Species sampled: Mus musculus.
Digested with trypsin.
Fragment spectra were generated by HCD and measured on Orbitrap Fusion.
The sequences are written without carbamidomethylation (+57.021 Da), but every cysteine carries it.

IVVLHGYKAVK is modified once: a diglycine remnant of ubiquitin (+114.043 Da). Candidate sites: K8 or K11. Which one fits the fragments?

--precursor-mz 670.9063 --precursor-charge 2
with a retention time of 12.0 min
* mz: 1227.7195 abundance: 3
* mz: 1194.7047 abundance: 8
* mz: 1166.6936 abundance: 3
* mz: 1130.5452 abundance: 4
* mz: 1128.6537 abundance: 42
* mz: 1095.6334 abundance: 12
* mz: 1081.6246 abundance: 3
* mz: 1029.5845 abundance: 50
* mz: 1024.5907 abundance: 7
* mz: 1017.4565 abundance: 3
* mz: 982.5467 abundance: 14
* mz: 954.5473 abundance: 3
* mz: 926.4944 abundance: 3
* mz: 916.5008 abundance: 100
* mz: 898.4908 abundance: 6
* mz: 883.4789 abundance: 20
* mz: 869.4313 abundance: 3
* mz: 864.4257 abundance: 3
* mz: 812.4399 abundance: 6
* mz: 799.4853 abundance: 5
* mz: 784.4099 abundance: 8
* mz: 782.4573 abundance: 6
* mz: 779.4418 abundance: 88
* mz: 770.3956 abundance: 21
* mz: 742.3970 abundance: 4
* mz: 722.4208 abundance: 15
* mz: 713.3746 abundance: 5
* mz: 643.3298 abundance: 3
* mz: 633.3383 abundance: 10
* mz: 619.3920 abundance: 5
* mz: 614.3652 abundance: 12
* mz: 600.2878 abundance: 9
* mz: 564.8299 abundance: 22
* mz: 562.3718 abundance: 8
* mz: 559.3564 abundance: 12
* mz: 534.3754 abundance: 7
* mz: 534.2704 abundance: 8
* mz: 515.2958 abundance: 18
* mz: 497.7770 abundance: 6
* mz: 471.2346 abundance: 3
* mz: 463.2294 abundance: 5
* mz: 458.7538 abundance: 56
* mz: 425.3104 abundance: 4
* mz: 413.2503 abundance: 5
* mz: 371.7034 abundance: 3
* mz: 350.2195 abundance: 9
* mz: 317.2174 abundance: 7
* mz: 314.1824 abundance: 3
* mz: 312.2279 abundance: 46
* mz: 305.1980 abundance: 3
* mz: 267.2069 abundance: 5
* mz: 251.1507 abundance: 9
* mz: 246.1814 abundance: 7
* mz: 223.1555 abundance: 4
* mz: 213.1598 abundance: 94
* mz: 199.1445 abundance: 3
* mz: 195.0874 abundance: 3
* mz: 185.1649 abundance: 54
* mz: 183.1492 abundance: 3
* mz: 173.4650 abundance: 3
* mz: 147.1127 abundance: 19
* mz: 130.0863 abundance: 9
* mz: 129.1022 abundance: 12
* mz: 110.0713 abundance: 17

Answer: K8 (IVVLHGYK[+114.0429]AVK). Compatible with y(1) at 147.1127, b(9) at 1095.6334 and b(10) at 1194.7047: K8. Not compatible: K11.

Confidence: very high, 99%
Assignments: 916.5008 is y(7); 213.1598 is b(2); 779.4418 is y(6); 458.7538 is y(7)²⁺; 185.1649 is a(2); 1029.5845 is y(8); 312.2279 is b(3); 1128.6537 is y(9); 564.8299 is y(9)²⁺; 147.1127 is y(1); 515.2958 is y(8)²⁺; 110.0713 is immonium H; 722.4208 is y(5); 1095.6334 is b(9); 129.1022 is y(1)-H2O; 559.3564 is y(4); 614.3652 is y(10)²⁺; 251.1507 is internal LH; 600.2878 is internal HGYK[+114.0429]; 350.2195 is internal VLH; 130.0863 is y(1)-NH3; 562.3718 is b(5); 1194.7047 is b(10); 534.2704 is internal GYK[+114.0429]A; 317.2174 is y(3); 246.1814 is y(2); 1024.5907 is b(8); 534.3754 is a(5); 782.4573 is b(7); 463.2294 is internal GYK[+114.0429]; 413.2503 is internal K[+114.0429]AV; 619.3920 is b(6); 425.3104 is b(4); 223.1555 is internal LH-CO; 471.2346 is internal LHGY; 199.1445 is internal VV; 1227.7195 is y(10); 314.1824 is internal K[+114.0429]A; 195.0874 is internal HG